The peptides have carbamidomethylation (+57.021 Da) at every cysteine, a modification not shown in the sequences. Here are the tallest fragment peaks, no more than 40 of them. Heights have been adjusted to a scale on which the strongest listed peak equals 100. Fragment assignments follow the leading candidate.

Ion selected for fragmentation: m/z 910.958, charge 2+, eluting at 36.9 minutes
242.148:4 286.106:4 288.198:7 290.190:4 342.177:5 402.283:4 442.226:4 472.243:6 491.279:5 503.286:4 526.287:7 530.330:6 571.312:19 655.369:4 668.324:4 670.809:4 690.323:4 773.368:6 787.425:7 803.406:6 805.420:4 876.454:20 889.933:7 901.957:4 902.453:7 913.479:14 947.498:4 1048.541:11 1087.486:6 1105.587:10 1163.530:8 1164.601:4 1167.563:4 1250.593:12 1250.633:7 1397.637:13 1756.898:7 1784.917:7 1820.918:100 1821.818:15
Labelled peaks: y2 +LR 288.20; y4 +EI 530.33; y7 +M(ox)GA 805.42; y8 +A 876.45; y9 +A 947.50; y10 +T 1048.54; y12 +SD 1250.59; b6 571.31; b8 +SD 773.37; b12 1163.53; y7-H2O 787.43; prec-H2O 2+ 901.96; prec-NH3 2+ 902.45
Peptide call: VGATELSDTAAM(ox)GAEILR, 0.75; VGATELSDTASMGAEILR, 0.10
More than one peptide fits the precursor and some of the fragments.

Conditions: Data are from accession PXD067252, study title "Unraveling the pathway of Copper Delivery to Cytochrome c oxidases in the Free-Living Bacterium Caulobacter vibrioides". The sample was obtained from Caulobacter vibrioides NA1000. Sample conditions: strain: NA1000; material: whole cells. Digestion enzyme: trypsin. The measurements were made on timsTOF Pro.